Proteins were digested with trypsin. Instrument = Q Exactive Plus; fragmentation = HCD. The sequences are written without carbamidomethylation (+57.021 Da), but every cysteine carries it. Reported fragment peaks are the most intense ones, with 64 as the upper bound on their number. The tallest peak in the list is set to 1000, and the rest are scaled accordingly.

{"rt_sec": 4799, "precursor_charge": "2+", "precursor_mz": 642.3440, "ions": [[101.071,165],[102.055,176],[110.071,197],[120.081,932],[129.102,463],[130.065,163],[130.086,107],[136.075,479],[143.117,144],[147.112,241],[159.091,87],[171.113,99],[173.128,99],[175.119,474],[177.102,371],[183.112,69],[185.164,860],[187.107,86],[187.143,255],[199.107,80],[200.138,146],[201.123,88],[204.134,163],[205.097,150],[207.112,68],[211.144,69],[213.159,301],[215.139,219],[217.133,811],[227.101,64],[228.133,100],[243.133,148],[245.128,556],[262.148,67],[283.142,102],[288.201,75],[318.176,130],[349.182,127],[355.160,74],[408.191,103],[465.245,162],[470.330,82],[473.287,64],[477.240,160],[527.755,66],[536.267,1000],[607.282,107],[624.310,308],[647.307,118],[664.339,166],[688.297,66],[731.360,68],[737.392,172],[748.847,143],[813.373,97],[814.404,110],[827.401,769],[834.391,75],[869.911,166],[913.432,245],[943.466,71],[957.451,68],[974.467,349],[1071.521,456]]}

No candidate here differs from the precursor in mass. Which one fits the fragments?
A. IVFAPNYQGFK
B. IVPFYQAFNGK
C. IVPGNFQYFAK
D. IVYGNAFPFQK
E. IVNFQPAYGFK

B fits best. The b and y ions that match come to 4 for A, 10 for B, 5 for C, 5 for D and 4 for E.

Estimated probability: 0.99
Assigned peaks: y1 = 147.11, y2 = 204.13, y3 = 318.18, y4 = 465.25, y6 = 664.34, y7 = 827.40, y8 = 974.47, y9 = 1071.52, y9^2 = 536.27, b2 = 213.16, y1-18 = 129.10, y1-17 = 130.09, y2-17 = 187.11, y6-17 = 647.31, y8-17 = 957.45, y9-17^2 = 527.76, a2 = 185.16, internal PF-28 = 217.13, internal PF = 245.13, internal PFY = 408.19, internal PFYQA = 607.28, Imm-Q = 101.07, Imm-F = 120.08, Imm-Y = 136.08